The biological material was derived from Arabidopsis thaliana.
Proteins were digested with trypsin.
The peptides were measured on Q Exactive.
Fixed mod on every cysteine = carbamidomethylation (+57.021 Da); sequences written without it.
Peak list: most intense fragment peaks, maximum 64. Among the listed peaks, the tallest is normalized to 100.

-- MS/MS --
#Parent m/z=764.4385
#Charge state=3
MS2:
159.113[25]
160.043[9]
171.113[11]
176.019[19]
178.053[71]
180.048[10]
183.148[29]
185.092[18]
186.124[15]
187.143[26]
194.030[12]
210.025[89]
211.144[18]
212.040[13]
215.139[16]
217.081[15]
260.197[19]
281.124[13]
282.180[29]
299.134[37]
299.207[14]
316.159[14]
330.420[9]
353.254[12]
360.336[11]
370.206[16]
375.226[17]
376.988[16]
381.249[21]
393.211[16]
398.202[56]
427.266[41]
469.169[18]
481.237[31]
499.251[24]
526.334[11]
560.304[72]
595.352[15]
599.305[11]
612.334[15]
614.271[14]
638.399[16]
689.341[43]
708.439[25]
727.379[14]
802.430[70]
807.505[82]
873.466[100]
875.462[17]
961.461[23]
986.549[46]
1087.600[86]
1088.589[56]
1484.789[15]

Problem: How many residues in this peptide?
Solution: Residues: 22.

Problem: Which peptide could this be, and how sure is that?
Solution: IGKQPIAVPSNVTIALEGQDLK
Probability: 99%
Next best: none

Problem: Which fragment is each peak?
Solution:
y8: 873.466
y10: 1087.600
b8: 807.505
y5: 560.304
y7: 802.430
internal VPSN: 398.202
y9: 986.549
y6: 689.341
b4: 427.266
internal PSN: 299.134
b3-17: 282.180
internal PI-28: 183.148
internal TI-28: 187.143
b7: 708.439
internal PSNVT: 499.251
internal PIAV: 381.249
y2: 260.197
internal PI: 211.144
internal PS: 185.092
y3: 375.226
internal TI: 215.139
internal PSNVTI: 612.334
y14: 1484.789
internal GK: 186.124
b3: 299.207
internal PSN-18: 281.124
b2: 171.113

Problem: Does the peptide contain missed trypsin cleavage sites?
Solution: 1 missed, following K3.

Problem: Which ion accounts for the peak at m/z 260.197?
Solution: What appears at m/z 260.197 is y2, namely the last 2 residues (LK), charge 1+.